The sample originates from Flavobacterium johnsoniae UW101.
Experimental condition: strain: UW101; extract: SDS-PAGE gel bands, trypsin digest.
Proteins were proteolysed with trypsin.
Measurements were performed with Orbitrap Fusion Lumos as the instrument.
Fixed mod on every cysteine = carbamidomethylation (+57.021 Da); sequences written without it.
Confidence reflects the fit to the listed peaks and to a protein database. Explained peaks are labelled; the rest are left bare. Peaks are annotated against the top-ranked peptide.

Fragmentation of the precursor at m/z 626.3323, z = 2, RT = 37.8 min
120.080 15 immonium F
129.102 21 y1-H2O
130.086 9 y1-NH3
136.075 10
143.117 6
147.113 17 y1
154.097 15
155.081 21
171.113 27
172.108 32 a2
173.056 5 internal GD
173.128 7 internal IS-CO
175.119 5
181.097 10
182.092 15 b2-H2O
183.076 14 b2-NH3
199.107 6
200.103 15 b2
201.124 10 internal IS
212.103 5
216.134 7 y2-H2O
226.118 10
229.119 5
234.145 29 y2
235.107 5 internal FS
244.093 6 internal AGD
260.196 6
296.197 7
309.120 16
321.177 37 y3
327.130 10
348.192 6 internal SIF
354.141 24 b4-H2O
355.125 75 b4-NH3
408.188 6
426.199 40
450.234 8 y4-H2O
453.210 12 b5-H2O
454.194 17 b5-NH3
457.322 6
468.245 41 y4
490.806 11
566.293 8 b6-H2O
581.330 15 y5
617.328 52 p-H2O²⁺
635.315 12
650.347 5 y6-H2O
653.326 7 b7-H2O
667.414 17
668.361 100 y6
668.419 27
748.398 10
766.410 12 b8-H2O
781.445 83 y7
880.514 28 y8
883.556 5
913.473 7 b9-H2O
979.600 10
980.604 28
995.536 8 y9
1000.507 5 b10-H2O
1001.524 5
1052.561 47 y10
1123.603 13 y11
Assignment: QAGDVISIFSSK
Estimated confidence: high, 99%
Modifications: none
Molecular formula: C55H90N14O19
Monoisotopic mass: 1250.6507 Da
Mass error: -0.5 ppm
Intensity explained: 71%
Protein: Hypothetical lipoprotein (Fjoh_2433, A5FH58)
Protein positions: 218-229
Measured neutral mass: 1250.650 Da